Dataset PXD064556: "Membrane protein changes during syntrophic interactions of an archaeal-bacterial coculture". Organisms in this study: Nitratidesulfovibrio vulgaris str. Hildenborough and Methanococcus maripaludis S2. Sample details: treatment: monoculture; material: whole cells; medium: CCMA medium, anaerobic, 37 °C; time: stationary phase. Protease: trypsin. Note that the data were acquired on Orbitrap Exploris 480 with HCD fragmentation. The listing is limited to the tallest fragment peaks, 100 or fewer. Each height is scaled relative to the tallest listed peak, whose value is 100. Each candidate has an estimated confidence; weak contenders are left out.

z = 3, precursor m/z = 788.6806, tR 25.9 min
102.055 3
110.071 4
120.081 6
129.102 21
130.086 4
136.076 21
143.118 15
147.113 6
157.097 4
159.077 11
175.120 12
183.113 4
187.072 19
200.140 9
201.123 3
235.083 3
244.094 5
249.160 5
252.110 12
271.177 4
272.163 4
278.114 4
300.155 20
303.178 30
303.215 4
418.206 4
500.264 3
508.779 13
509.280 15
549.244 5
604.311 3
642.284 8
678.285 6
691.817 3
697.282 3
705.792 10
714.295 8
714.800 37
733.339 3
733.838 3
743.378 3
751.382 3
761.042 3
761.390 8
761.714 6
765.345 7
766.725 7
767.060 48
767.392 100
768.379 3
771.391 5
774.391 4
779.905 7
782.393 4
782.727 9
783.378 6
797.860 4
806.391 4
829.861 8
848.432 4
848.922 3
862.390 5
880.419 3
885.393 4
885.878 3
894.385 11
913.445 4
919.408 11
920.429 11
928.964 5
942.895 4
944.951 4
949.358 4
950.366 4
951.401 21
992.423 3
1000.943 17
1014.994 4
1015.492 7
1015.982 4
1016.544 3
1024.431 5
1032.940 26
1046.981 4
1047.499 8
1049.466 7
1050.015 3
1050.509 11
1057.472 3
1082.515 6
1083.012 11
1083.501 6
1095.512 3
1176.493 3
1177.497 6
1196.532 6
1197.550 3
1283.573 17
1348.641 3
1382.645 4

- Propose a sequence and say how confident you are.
  DAIYNEEM[Oxidation]VSFENKEMDQR
Confidence in the match: 0.99

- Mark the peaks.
  * 102.055 = imm. E
* 120.081 = imm. F
* 136.076 = imm. Y
* 159.077 = a2
* 175.120 = y1
* 187.072 = b2
* 272.163 = a3
* 300.155 = b3
* 303.178 = y2
* 418.206 = y3
* 549.244 = y4
* 642.284 = y10 2+
* 678.285 = y5
* 691.817 = y11 2+
* 733.339 = y12-CH4SO 2+
* 733.838 = y12-CH4SO 2+ isotope
* 765.345 = y12 2+
* 797.860 = y13-CH4SO 2+
* 806.391 = y6
* 829.861 = y13 2+
* 862.390 = y14-CH4SO 2+
* 885.393 = y14-H2O 2+
* 885.878 = y14-NH3 2+
* 894.385 = y14 2+
* 919.408 = y15-CH4SO 2+
* 920.429 = y7
* 942.895 = y15-NH3 2+
* 951.401 = y15 2+
* 1000.943 = y16-CH4SO 2+
* 1024.431 = y16-NH3 2+
* 1032.940 = y16 2+
* 1049.466 = y8
* 1196.532 = y9
* 1283.573 = y10
* 1382.645 = y11

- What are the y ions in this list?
  y1, y2, y3, y4, y5, y6, y7, y8, y9, y10, y11, y12, y13, y14, y15 and y16.

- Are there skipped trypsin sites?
  Missed cleavage count: 1; located after K14.